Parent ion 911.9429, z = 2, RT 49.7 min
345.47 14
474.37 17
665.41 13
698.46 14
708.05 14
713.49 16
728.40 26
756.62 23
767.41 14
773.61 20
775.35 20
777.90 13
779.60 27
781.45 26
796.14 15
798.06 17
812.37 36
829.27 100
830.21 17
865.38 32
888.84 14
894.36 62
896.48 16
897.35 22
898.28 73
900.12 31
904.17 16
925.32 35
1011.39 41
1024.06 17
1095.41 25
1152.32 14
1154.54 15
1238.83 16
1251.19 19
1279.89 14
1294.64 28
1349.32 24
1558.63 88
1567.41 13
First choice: GVVDEEVGLIEDM[+15.9949]GVVF
Confidence in the match: 90%
Calculated mass: 1821.8706 Da
Precursor mass error: +0.3 ppm
Intensity explained: 31%
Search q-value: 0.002
Cleavage: one end was not made by the enzyme
Order not shown by the fragments: G1-V7, G8-L9, E11-V15, V16-F17
What each peak is: 728.40 b7, 812.37 y7, 898.28 b9, 925.32 y8, 1011.39 b10, 1095.41 y10, 1558.63 b15

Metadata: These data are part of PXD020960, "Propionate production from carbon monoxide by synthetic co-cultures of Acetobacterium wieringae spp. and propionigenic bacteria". The study covers Acetobacterium wieringae and Anaerotignum neopropionicum DSM 3847. The sample: strain: Acetobacterium wieringae strain JM + Anaerotignum neopropionicum DSM 3847; material: cell pellet; treatment: carbon monoxide with 20 mM acetate; medium: basal medium with 1 mM formate, 0.1 g/L yeast extract, 20 mM acetate, CO/N2/CO2 (50:30:20) headspace; time: day 4; extract: SDS lysate, in-gel trypsin digest; fraction: gel slice 1. Digest: trypsin. MS2 spectra: CID, acquired on LTQ Orbitrap. Fragment m/z values are accurate only to about 0.5.